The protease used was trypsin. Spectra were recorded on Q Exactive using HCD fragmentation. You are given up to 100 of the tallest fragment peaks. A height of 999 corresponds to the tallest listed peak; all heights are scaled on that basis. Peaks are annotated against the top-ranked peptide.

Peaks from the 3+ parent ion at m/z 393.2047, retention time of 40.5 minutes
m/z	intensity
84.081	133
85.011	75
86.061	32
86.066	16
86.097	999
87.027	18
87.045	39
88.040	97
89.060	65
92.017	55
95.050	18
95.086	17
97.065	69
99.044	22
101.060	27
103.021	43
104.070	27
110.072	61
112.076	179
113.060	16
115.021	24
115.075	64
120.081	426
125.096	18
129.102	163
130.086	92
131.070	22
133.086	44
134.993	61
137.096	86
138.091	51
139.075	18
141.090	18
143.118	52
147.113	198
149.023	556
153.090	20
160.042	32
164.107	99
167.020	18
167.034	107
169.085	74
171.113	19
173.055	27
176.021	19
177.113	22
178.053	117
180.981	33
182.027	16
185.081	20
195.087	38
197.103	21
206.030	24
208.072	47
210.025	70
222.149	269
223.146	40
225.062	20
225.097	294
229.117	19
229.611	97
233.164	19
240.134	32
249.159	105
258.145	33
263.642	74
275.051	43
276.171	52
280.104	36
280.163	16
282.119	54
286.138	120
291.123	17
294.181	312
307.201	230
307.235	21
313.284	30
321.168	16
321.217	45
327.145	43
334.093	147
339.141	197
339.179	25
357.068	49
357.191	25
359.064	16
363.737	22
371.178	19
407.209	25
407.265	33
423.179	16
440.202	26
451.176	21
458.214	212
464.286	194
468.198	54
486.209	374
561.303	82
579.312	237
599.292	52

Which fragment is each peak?
84.081: imm(K-NH3), 86.097: imm(L/I), 88.040: imm(D), 110.072: imm(H), 120.081: imm(F), 129.102: y1-H2O, 130.086: y1-NH3, 143.118: internal GL-CO, 147.113: y1, 171.113: internal GL, 173.055: internal DG, 195.087: internal HG, 197.103: a2, 225.097: b2, 229.117: internal LD, 276.171: y2-H2O, 282.119: b3, 286.138: internal LDG, 294.181: y2, 339.141: b4, 407.265: y3, 458.214: a5, 464.286: y4, 468.198: b5-H2O, 486.209: b5, 561.303: y5-H2O, 579.312: y5, 599.292: b6

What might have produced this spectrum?
SHGGFLDGLFK, probability 99%

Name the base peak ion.
The peak at m/z 86.097 comes from imm(L/I), that is, the immonium ion of leucine or isoleucine.